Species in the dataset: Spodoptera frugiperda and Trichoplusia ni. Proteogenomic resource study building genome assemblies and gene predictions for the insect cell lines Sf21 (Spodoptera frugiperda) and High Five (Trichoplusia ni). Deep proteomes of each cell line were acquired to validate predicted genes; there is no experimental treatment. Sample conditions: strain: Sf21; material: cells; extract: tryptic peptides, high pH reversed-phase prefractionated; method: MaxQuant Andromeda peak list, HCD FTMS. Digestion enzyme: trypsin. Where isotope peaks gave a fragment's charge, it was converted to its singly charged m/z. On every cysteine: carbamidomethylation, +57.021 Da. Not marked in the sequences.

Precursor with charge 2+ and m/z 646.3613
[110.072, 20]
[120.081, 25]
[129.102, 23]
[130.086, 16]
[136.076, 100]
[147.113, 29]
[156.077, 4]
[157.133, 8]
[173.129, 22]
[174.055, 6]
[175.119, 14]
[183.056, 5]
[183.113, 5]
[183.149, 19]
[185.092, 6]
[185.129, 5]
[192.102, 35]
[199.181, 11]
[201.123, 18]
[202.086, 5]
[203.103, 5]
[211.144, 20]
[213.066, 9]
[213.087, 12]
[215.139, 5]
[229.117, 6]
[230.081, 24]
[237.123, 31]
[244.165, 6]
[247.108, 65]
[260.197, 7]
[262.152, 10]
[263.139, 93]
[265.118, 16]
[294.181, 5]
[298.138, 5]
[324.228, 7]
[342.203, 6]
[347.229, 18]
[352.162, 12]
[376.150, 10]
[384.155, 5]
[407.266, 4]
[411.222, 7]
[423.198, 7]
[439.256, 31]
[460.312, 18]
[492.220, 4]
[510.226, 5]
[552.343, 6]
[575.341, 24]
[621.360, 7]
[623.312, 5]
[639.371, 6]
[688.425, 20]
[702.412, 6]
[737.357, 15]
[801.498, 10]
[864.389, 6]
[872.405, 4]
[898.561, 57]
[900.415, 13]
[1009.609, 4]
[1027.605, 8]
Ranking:
* YTEPLIDISIK, probability 99%
Calculated monoisotopic mass: 1290.7071 Da | From protein: V-type proton ATPase 16 kDa proteolipid subunit c (LOC118280889, A0A2H1WIH9) | Precursor neutral mass: 1290.708 Da
Marked peaks: 129.102 -> y(1)-H2O, 130.086 -> y(1)-NH3, 136.076 -> imm. Y, 147.113 -> y(1), 173.129 -> IS-CO internal, 183.113 -> IS-H2O internal, 183.149 -> PL-CO internal, 201.123 -> IS internal, 211.144 -> PL internal, 229.117 -> ID internal, 237.123 -> a(2), 247.108 -> b(2)-H2O, 260.197 -> y(2), 265.118 -> b(2), 324.228 -> PLI internal, 342.203 -> LID internal, 347.229 -> y(3), 376.150 -> b(3)-H2O, 439.256 -> PLID internal, 460.312 -> y(4), 552.343 -> PLIDI internal, 575.341 -> y(5), 639.371 -> PLIDIS internal, 688.425 -> y(6), 898.561 -> y(8), 1027.605 -> y(9)